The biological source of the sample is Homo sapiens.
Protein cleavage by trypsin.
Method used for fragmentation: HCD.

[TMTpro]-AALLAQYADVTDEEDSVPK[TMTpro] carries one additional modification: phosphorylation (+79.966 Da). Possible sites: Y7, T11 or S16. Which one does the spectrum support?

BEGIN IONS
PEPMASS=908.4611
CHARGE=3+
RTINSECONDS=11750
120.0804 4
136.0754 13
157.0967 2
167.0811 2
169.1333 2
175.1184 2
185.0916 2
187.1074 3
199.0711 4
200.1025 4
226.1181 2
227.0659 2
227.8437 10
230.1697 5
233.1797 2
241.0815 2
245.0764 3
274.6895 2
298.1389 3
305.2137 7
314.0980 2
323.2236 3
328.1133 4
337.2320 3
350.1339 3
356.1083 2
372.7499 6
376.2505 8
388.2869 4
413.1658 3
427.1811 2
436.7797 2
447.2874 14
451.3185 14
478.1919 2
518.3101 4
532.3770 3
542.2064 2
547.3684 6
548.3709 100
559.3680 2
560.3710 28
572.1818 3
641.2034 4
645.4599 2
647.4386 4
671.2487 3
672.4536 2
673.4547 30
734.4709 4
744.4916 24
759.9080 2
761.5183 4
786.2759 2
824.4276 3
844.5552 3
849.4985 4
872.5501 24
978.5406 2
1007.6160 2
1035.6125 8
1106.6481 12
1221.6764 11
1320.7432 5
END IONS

Evidence: b7 at 1035.6125, b8 at 1106.6481 and b9 at 1221.6764. Fits T11. Does not fit Y7. Agreement with y4 at 734.4709, y5 at 849.4985 and y6 at 978.5406 is found for T11 but not for S16. The residue carrying it is T11: [TMTpro]-AALLAQYADVT[Phospho]DEEDSVPK[TMTpro].

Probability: 0.99
What each peak is: 136.08 imm Y, 187.11 int(SV), 200.10 int(AQ), 227.07 int(DE-H2O), 245.08 int(DE), 274.69 y2^2, 305.21 whole tag, 350.13 int(YAD), 376.25 b1, 447.29 b2, 451.32 y1, 478.19 int(QYAD), 532.38 a3, 548.37 y2, 560.37 b3, 645.46 a4, 647.44 y3, 673.45 b4, 734.47 y4, 744.49 b5, 844.56 a6, 849.50 y5, 872.55 b6, 978.54 y6, 1007.62 a7, 1035.61 b7, 1106.65 b8, 1221.68 b9, 1320.74 b10